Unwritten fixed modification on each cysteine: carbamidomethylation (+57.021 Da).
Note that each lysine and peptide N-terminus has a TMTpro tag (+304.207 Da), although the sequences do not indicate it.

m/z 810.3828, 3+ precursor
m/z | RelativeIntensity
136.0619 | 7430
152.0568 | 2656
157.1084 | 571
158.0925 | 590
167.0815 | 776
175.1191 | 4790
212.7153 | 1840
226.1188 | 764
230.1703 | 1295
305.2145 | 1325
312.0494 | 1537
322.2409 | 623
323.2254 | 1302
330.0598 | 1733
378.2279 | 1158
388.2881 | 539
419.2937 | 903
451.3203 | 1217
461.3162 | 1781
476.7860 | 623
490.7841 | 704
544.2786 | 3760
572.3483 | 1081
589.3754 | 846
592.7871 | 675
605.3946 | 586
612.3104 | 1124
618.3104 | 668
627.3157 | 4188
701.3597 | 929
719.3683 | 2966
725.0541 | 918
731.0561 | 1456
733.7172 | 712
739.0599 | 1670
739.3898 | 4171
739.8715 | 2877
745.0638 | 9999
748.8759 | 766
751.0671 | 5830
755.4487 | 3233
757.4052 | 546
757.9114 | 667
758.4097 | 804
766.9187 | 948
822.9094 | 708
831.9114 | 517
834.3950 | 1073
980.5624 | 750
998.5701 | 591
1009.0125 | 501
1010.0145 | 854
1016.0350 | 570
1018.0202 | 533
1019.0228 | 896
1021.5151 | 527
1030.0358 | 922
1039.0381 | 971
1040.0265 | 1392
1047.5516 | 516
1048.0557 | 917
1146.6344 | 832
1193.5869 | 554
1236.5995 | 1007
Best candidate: RQPS(ph)PQPS(ph)PRDLQSSER
Estimated confidence: 0.98
Runners-up: none in contention
Mass error: +1.8 ppm | Share of listed intensity explained: 33% | From protein: Serine/arginine repetitive matrix protein 2 (Srrm2, Q8BTI8) | Observed mass: 2428.127 Da
Identified fragments: 157.1084 [y1-H2O]; 158.0925 [y1-NH3]; 175.1191 [y1]; 305.2145 [tag ion]; 378.2279 [b4-H3PO4^2]; 461.3162 [b1]; 490.7841 [b6-H3PO4^2]; 544.2786 [y9^2]; 572.3483 [b2-NH3]; 589.3754 [b2]; 627.3157 [y11-H3PO4^2]; 701.3597 [y6-H2O]; 719.3683 [y6]; 739.8715 [y13-H3PO4^2]; 755.4487 [b4-H3PO4]; 834.3950 [y7]; 980.5624 [b6-H3PO4]

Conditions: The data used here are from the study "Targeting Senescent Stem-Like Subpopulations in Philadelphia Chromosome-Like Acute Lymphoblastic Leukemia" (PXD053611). Sample organism: Mus musculus. Enzyme: trypsin. These are HCD spectra acquired on Q Exactive HF.